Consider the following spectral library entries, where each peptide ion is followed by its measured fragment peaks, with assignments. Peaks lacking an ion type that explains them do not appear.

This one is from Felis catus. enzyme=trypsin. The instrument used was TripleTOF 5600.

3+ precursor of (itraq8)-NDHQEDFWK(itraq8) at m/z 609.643
110.072;89 immonium H | 159.093;49 immonium W | 305.211;19 cleaved tag | 336.171;21 b(3)++ | 419.252;47 b(1)+ | 451.315;79 y(1)+ | 456.210;8 b(5)-NH3++ | 464.719;10 b(5)++ | 513.223;12 b(6)-H2O++ | 513.726;15 b(6)-NH3++
522.236;45 b(6)++ | 534.281;100 b(2)+ | 637.406;25 y(2)+ | 643.346;33 a(3)+ | 671.334;60 b(3)+ | 784.452;23 y(3)+ | 799.404;25 b(4)+ | 899.500;19 y(4)+ | 1025.442;13 b(6)-H2O+ | 1028.540;13 y(5)+
1043.459;11 b(6)+
How sure: confident, 99%

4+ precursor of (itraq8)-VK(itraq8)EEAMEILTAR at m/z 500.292
158.089;51 y(1)-NH3+ | 175.122;42 y(1)+ | 305.211;100 cleaved tag | 330.178;18 y(3)-NH3+ | 347.206;88 y(3)+ | 404.279;50 b(1)+ | 460.283;44 y(4)+ | 547.834;29 b(4)++ | 573.373;43 y(5)+ | 702.416;26 y(6)+
965.618;40 b(3)+
How sure: confident, 99%

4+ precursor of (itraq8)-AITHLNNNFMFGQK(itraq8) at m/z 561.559
104.054;13 immonium M | 110.072;90 immonium H | 305.213;38 cleaved tag | 343.133;9 internal NNN | 376.251;100 b(1)+ | 451.317;76 y(1)+ | 461.332;13 a(2)+ | 489.332;53 b(2)+ | 572.379;60 b(3)-H2O+ | 579.385;9 y(2)+
590.376;95 b(3)+ | 619.369;15 y(3)-NH3+ | 636.394;39 y(3)+ | 699.447;15 a(4)+ | 709.432;16 b(4)-H2O+ | 727.438;55 b(4)+ | 783.454;14 y(4)+ | 840.527;21 b(5)+ | 954.563;42 b(6)+ | 1040.607;15 a(7)+
1051.578;12 b(7)-NH3+ | 1068.615;52 b(7)+ | 1154.652;25 a(8)+ | 1165.648;13 b(8)-NH3+ | 1182.647;80 b(8)+ | 1329.711;14 b(9)+
How sure: confident, 99%

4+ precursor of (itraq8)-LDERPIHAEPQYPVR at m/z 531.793
110.070;100 immonium H | 136.075;26 immonium Y | 175.117;44 y(1)+ | 257.165;11 y(2)-NH3+ | 371.239;52 y(3)+ | 517.272;15 y(4)-NH3+ | 534.314;47 y(4)+ | 645.339;25 y(5)-NH3+ | 662.368;44 b(3)+ | 683.384;12 b(9)++
742.387;11 y(6)-NH3+ | 759.424;64 y(6)+ | 801.433;15 b(4)-NH3+ | 818.456;14 b(4)+ | 915.516;14 b(5)+ | 959.502;12 y(8)+ | 1000.611;10 a(6)+ | 1028.609;48 b(6)+ | 1165.656;34 b(7)+
How sure: confident, 99%